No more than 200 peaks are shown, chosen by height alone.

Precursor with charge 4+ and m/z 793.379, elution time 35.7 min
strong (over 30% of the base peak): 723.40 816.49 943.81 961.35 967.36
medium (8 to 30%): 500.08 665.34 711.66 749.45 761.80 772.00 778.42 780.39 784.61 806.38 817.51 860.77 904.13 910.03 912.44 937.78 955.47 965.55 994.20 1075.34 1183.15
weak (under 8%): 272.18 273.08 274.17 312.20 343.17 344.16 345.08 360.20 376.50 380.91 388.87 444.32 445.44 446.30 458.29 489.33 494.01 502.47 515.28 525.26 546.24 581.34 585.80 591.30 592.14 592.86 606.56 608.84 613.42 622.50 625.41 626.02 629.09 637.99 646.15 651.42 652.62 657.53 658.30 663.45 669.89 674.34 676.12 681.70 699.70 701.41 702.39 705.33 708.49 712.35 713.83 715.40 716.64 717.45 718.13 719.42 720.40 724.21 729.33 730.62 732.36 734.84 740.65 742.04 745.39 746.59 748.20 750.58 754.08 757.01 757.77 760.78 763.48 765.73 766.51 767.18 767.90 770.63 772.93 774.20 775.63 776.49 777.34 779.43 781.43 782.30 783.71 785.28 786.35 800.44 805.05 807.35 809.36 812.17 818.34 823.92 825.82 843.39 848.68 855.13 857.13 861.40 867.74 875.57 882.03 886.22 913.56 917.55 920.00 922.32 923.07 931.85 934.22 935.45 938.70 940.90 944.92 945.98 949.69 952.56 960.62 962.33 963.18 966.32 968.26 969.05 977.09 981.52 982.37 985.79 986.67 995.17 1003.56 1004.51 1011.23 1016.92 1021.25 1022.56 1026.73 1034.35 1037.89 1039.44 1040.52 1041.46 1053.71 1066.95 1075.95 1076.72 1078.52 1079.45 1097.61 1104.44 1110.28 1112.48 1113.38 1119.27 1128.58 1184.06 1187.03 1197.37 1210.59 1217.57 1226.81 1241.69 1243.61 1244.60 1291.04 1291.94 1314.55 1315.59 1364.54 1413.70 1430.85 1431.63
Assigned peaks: 272.18 [y2 +PR], 343.17 [y3 +A], 444.32 [y4 +T], 591.30 [y5 +F], 719.42 [y6 +Q], 806.38 [y7 +S], 500.08 [b7^2], 816.49 [b13^2], 965.55 [b16^2 +PNS], 994.20 [b17^2 +G], 1075.34 [b18^2 +Y], 1183.15 [b20^2 +SQ], 912.44 [y17-18^2], 761.80 [y14-17^2 or y14-18^2], 445.44 [y4 M+1], 807.35 [y7 M+1]
Peptide: [TMT6plex]-GGYDGYRPSFSNTPNSGYSQSQFTAPR
Conf.: 0.99
Calculated monoisotopic mass: 3169.4692 Da; Intensity explained: 12%; Backbone bonds with an ion: 11 of 26; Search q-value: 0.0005; From protein: Caprin-1 (Caprin1, Q60865); Neutral mass: 3169.487 Da; Order not shown by the fragments: G1-R7, P8-T13, P14-S16, S19-Q20, P26-R27

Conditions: The sample is from Mus musculus. Tissue homogenized with TCEP and iodoacetamide or NEM alkylation, LysC/trypsin digestion, C18 SPE; nanoLC C18 180 min gradient, data-dependent MS/MS on Orbitrap (Fusion/Velos), some experiments with TMT SPS-MS3 quantitation. The proteins had been digested by trypsin. Fragment spectra were generated by CID and measured on LTQ Orbitrap Velos. Fragment masses are of low resolution, good to about 0.5 m/z.